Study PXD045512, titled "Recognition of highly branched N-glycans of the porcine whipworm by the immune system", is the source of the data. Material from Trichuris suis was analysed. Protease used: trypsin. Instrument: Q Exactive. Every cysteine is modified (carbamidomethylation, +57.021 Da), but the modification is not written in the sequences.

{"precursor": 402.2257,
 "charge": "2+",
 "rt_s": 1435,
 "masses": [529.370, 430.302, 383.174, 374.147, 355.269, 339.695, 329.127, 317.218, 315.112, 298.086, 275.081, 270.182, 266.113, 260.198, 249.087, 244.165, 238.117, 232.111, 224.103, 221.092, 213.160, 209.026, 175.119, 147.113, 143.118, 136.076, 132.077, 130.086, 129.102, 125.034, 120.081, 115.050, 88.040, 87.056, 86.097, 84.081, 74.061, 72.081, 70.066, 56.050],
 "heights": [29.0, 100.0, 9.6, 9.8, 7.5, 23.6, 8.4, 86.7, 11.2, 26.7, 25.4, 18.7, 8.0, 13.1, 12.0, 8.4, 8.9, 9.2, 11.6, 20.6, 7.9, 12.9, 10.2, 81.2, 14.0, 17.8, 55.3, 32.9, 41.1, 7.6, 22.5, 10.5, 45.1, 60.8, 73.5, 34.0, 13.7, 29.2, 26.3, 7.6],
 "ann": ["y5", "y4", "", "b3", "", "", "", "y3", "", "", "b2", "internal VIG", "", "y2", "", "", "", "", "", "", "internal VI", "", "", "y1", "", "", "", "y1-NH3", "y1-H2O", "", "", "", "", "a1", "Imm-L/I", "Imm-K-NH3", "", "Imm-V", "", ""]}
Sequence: NCVIGIK
How sure: 0.99
Elemental formula: C34H62N10O10S
Theoretical neutral mass: 802.4371 Da
Bond coverage: 5 of 6
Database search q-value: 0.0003